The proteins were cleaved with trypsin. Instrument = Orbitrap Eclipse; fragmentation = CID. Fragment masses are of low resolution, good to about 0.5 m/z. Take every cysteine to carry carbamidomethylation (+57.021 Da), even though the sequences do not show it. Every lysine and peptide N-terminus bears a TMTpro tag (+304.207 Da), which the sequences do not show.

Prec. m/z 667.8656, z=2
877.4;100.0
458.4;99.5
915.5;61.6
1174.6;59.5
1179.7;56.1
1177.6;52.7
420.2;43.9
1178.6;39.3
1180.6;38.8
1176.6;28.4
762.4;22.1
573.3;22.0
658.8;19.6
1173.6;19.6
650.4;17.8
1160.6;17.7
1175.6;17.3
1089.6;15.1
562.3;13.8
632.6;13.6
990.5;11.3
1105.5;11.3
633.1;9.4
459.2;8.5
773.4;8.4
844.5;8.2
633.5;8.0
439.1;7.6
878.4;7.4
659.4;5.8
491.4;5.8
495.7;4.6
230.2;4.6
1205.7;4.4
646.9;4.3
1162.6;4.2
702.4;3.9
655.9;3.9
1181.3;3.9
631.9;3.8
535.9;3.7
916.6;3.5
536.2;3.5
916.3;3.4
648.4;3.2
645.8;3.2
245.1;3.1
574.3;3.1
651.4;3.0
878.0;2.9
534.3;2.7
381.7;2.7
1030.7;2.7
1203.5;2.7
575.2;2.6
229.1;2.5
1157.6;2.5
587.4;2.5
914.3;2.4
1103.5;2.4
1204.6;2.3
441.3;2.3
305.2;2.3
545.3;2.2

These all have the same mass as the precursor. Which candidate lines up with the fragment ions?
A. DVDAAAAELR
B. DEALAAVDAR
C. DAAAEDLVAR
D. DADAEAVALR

Candidate C. The matched b and y ions number 4 for A, 5 for B, 15 for C and 8 for D.

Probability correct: 0.99
Fragment assignments:
m/z 573.3: y5
m/z 702.4: y6
m/z 773.4: y7
m/z 844.5: y8
m/z 915.5: y9
m/z 420.2: b1
m/z 491.4: b2
m/z 562.3: b3
m/z 762.4: b5
m/z 877.4: b6
m/z 990.5: b7
m/z 1089.6: b8
m/z 1160.6: b9
m/z 229.1: y2-NH3
m/z 441.3: y4-NH3
m/z 534.3: a3
m/z 458.4: y4 or y9^2
m/z 658.8: precursor-H2O^2
m/z 574.3: y5 13C